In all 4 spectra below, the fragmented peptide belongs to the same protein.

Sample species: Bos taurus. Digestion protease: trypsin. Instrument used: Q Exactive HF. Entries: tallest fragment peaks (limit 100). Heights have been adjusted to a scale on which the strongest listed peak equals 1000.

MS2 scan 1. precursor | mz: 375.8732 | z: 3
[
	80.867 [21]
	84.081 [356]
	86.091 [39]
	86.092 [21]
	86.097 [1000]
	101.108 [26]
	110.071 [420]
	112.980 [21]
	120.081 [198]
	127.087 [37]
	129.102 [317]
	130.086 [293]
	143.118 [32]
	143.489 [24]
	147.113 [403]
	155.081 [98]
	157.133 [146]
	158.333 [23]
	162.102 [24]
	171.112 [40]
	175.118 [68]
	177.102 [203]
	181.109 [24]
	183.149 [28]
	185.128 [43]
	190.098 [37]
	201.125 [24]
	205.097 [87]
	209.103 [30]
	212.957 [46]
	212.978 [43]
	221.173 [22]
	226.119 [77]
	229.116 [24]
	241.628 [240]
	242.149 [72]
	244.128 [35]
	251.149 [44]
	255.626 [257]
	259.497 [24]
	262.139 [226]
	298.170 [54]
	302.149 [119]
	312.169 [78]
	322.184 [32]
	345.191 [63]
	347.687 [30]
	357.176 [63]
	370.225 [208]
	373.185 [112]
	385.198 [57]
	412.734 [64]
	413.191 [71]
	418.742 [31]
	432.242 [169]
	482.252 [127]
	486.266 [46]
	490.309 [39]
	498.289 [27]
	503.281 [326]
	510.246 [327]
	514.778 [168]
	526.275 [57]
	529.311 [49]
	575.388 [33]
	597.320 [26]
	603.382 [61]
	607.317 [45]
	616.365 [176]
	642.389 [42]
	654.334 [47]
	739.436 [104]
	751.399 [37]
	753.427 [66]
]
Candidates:
1. PGFAHLAGLDK (very strong)
What each peak is:
147.113 → y1
262.139 → y2
432.242 → y4
503.281 → y5
616.365 → y6
753.427 → y7
412.734 → y8^2+
486.266 → y9^2+
514.778 → y10^2+
155.081 → b2
302.149 → b3
373.185 → b4
510.246 → b5
255.626 → b5^2+
312.169 → b6^2+
347.687 → b7^2+
129.102 → y1-H2O
130.086 → y1-NH3
244.128 → y2-H2O
127.087 → a2
345.191 → a4
482.252 → a5
143.118 → int GL-CO
157.133 → int LA-CO
171.112 → int GL
177.102 → int GF-CO
181.109 → int AH-CO
185.128 → int LA
201.125 → int LD-CO
205.097 → int GF
209.103 → int AH
229.116 → int LD
242.149 → int LAG
251.149 → int HL
322.184 → int AHL
357.176 → int AGLD
413.191 → int GFAH
84.081 → imm. K-NH3
86.097 → imm. L/I
101.108 → imm. K
110.071 → imm. H
120.081 → imm. F

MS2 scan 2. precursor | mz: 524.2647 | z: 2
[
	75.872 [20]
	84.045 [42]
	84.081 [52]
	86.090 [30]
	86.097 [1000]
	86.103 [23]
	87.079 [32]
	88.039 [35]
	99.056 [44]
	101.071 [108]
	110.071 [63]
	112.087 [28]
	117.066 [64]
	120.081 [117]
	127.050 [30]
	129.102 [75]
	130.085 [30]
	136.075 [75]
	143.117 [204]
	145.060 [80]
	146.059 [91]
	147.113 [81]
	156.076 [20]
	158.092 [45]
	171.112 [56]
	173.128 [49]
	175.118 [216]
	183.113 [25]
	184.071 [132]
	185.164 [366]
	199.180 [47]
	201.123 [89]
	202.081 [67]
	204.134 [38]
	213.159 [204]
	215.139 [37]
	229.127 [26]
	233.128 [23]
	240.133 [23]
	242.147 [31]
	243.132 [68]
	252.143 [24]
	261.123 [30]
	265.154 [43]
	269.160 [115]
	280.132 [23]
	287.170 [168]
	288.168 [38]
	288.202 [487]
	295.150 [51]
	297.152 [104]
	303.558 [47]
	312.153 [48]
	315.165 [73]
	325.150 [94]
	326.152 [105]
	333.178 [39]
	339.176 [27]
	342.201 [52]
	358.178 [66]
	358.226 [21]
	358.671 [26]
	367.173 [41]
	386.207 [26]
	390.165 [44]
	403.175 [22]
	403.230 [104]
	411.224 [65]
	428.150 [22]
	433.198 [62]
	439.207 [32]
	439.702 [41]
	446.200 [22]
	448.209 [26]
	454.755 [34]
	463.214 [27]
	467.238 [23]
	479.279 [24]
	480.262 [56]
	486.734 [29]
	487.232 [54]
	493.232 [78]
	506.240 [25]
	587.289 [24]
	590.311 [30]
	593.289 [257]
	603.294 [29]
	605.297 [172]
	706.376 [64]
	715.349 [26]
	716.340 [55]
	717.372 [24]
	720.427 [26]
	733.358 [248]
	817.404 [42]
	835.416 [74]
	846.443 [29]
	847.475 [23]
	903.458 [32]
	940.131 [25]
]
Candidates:
1. GSGIQW(ox)DLR (strong)
What each peak is:
175.118 → y1
288.202 → y2
403.230 → y3
605.297 → y4
733.358 → y5
846.443 → y6
903.458 → y7
145.060 → b2
202.081 → b3
315.165 → b4
158.092 → y1-NH3
386.207 → y3-NH3
587.289 → y4-H2O
715.349 → y5-H2O
716.340 → y5-NH3
358.178 → y5-H2O^2+
358.671 → y5-NH3^2+
487.232 → y8-NH3^2+
127.050 → b2-H2O
184.071 → b3-H2O
297.152 → b4-H2O
117.066 → a2
287.170 → a4
143.117 → int GI-CO
171.112 → int GI
242.147 → int IQ
84.045 → imm. Q-NH3
86.097 → imm. L/I
88.039 → imm. D
101.071 → imm. Q
112.087 → imm. R-NH3

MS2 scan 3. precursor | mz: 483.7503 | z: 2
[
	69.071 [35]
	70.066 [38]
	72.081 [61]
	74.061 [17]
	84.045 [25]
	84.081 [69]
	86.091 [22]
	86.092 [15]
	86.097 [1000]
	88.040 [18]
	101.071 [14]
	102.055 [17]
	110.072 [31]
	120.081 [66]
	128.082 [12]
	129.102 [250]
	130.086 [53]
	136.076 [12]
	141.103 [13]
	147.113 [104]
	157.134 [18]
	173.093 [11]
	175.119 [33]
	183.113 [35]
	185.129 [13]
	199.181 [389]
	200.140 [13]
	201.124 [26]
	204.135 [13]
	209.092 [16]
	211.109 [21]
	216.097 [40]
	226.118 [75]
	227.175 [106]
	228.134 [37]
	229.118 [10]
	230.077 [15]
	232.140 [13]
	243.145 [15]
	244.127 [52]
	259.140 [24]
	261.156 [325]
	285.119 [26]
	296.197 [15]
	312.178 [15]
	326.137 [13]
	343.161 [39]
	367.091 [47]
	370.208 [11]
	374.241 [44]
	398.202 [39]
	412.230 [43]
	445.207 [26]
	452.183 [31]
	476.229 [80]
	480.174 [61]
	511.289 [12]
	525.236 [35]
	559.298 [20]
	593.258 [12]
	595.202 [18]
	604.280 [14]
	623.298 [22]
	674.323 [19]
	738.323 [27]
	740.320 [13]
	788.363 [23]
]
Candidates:
1. IISQC(triox)LNK (strong)
What each peak is:
147.113 → y1
261.156 → y2
374.241 → y3
525.236 → y4
740.320 → y6
227.175 → b2
593.258 → b5
129.102 → y1-H2O
130.086 → y1-NH3
243.145 → y2-H2O
244.127 → y2-NH3
296.197 → b3-H2O
199.181 → a2
183.113 → int IS-H2O
200.140 → int LN-CO
201.124 → int IS
216.097 → int SQ
228.134 → int LN
367.091 → int SQC(triox)
480.174 → int ISQC(triox)
84.045 → imm. Q-NH3
84.081 → imm. K-NH3
86.097 → imm. L/I
101.071 → imm. Q

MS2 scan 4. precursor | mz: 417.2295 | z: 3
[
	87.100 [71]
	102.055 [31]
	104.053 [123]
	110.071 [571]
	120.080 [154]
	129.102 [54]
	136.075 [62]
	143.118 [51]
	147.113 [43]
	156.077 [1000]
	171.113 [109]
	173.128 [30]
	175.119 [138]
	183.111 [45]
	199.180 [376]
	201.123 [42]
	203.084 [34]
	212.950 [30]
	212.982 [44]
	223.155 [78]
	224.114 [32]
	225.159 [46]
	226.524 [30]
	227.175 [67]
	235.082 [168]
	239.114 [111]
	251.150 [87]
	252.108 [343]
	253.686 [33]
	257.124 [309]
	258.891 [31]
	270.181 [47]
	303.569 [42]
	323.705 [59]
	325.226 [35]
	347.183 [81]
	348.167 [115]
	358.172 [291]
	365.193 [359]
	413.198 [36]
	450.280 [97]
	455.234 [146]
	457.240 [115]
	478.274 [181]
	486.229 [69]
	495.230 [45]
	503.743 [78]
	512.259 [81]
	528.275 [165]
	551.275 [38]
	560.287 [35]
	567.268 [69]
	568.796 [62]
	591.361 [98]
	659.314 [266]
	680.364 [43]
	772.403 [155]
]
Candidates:
1. LLNHIMAVTTH (very strong)
What each peak is:
156.077 → y1
257.124 → y2
358.172 → y3
457.240 → y4
528.275 → y5
659.314 → y6
772.403 → y7
455.234 → y8^2+
512.259 → y9^2+
568.796 → y10^2+
227.175 → b2
478.274 → b4
591.361 → b5
239.114 → y2-H2O
503.743 → y9-NH3^2+
560.287 → y10-NH3^2+
199.180 → a2
450.280 → a4
143.118 → int AV-CO
171.113 → int AV
173.128 → int VT-CO
183.111 → int VT-H2O
201.123 → int VT
203.084 → int MA
223.155 → int HI-CO
224.114 → int NH-CO
251.150 → int HI
252.108 → int NH
365.193 → int LNH
104.053 → imm. M
110.071 → imm. H

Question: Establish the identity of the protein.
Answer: NADH dehydrogenase [ubiquinone] iron-sulfur protein 2, mitochondrial (NDUFS2, P17694).

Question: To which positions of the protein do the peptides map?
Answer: LLNHIMAVTTH (180-190), GSGIQWDLR (295-303), IISQCLNK (343-350), PGFAHLAGLDK (427-437).

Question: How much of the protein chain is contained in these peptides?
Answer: Of the 463 residues in the protein, the peptides cover 39, or 8%.